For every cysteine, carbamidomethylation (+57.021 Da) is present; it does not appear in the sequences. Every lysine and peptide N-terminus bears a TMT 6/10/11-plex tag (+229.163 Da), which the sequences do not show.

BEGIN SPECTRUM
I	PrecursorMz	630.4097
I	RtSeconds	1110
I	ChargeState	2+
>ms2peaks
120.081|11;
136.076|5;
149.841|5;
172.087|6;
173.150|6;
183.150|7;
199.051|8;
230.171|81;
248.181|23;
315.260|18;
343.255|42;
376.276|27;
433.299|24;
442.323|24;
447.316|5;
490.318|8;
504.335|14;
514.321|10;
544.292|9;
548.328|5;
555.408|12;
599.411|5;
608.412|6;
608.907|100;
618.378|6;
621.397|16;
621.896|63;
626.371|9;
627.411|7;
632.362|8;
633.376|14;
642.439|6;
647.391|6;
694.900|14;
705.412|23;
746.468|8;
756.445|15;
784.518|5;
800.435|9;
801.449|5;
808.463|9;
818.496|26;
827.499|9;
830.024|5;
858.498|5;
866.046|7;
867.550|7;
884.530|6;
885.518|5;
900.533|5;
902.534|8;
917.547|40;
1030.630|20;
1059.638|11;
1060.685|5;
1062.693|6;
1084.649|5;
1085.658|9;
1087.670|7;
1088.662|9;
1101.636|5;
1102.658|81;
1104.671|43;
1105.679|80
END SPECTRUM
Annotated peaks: [(376.276, "y1 +K"), (490.318, "y2 +N"), (618.378, "y3 +Q"), (705.412, "y4 +S"), (818.496, "y5 +L"), (343.255, "b1 +L"), (442.323, "b2 +V"), (555.408, "b3 +L"), (642.439, "b4 +S"), (900.533, "y6-NH3"), (315.260, "a1"), (621.896, "prec-NH3^2"), (230.171, "intact tag")]
Peptide candidates:
- LVLSQNK (almost certain)
PTMs: only the fixed ones
Elemental formula: C51[13C]8H104N12[15N]2O15
Theoretical neutral mass: 1258.8015 Da
Precursor error: +2.7 ppm
Matched intensity: 31%
Bond coverage: 6 of 6
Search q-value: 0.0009
Protein's organism: Chlamydomonas reinhardtii
Measured neutral mass: 1258.805 Da
Looks chimeric with: LGNLEAGK (2+, m/z 630.39): y2 433.299, y3 504.335, b3 514.321, y4 633.376, b5 756.445

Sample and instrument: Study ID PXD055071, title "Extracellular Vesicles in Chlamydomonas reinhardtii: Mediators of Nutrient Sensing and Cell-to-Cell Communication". The sample is from Chlamydomonas reinhardtii. Conditions of this sample: material: extracellular vesicles from culture medium. Peptides were produced with trypsin as the protease. Instrument: Orbitrap Fusion (fragmentation by HCD).